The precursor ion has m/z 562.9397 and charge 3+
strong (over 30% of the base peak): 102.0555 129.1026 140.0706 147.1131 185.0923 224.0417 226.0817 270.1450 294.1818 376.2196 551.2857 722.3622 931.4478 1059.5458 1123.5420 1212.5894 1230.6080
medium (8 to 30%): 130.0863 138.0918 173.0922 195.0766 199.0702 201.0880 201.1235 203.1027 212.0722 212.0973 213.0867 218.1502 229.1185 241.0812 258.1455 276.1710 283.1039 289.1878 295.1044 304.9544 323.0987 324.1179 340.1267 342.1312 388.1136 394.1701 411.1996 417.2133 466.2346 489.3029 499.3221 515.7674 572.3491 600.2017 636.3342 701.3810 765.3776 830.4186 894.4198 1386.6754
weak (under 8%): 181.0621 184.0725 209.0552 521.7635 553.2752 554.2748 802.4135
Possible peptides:
  ENGGVEAVEQRNEQK (99%)
PTMs: none
Molecular formula: C67H111N23O28
Explained intensity: 37%
Backbone bonds with an ion: 9 of 14
From protein: Phosphoserine aminotransferase (serC, P80862)
Taxon: Bacillus subtilis
Order not shown by the fragments: E1-N2, G4-V5, Q10-E13
Labelled peaks:
102.06	a1
129.10	y1-H2O
130.09	y1-NH3
138.09	y2++
147.11	y1
226.08	b2-H2O
258.15	y2-NH3
283.10	b3-H2O
340.13	b4-H2O
466.23	y7++
515.77	y8++
551.29	y9++
722.36	y13++
802.41	y6
931.45	y7
1212.59	y10-H2O
1230.61	y10
1386.68	y12

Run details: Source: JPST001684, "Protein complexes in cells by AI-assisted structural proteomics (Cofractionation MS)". Sample: Bacillus subtilis subsp. subtilis str. 168. Recorded for this sample: strain: 168. Digestion: trypsin. Spectra from Q Exactive.